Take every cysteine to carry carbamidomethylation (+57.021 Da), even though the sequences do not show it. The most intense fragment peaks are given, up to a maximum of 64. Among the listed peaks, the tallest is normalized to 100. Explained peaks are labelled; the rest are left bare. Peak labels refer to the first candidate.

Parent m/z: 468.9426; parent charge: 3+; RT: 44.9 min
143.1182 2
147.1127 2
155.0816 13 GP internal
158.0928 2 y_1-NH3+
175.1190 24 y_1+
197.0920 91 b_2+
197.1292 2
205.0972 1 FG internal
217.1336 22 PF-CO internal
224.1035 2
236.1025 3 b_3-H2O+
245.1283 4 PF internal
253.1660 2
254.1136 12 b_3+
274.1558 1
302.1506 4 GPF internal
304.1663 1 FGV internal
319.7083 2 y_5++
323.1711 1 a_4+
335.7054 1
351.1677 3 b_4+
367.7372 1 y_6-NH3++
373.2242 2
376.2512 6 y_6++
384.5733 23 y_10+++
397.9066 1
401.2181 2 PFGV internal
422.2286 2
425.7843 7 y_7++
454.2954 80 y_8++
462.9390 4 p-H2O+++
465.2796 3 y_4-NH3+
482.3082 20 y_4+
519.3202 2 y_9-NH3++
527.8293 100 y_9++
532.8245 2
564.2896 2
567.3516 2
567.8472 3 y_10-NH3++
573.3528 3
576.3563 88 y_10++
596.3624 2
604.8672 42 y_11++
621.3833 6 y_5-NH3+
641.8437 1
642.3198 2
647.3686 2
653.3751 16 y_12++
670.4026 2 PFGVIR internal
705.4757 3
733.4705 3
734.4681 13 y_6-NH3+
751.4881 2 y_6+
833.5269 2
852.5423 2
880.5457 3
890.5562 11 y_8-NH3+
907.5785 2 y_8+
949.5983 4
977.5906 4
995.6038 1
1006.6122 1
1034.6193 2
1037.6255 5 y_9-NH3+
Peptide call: VN(-nh3)GPFGVIRPPLR
Confidence: moderate, 75%
Next best: another sequence or form - very low, 25%
Precursor neutral mass: 1403.806 Da

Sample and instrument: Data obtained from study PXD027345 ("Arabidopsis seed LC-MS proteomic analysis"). Species of origin: Arabidopsis thaliana. Conditions of this sample: strain: Columbia-0; material: germinating seeds; genotype: wild type; extract: total protein, chloroform/methanol precipitation, tryptic digest. Protein digestion was performed with trypsin. These are HCD spectra acquired on Q Exactive HF.